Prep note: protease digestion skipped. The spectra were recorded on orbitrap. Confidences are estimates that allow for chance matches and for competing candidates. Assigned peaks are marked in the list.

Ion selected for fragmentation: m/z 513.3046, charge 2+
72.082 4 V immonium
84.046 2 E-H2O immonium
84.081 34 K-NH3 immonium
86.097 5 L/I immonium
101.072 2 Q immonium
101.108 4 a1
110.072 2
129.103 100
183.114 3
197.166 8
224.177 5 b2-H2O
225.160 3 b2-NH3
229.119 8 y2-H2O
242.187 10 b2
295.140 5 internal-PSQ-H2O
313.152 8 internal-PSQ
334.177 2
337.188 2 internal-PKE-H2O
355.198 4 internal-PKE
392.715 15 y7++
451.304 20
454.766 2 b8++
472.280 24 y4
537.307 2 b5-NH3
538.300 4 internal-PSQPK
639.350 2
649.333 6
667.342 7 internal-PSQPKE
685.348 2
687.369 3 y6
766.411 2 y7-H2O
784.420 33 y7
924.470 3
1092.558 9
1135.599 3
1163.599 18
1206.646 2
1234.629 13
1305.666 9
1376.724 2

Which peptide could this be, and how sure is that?
- KLPSQPKEV (prob. 99%)

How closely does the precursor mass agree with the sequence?
Theory gives m/z 513.3031; the error is then +2.9 ppm.

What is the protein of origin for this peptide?
FIGNL1-interacting regulator of recombination and mitosis (FIRRM, Q9NSG2), residues 352 to 360.

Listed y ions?
y4, y6 and y7.

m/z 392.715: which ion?
The ion y7++ accounts for m/z 392.715: the last 7 residues (PSQPKEV), charge 2+.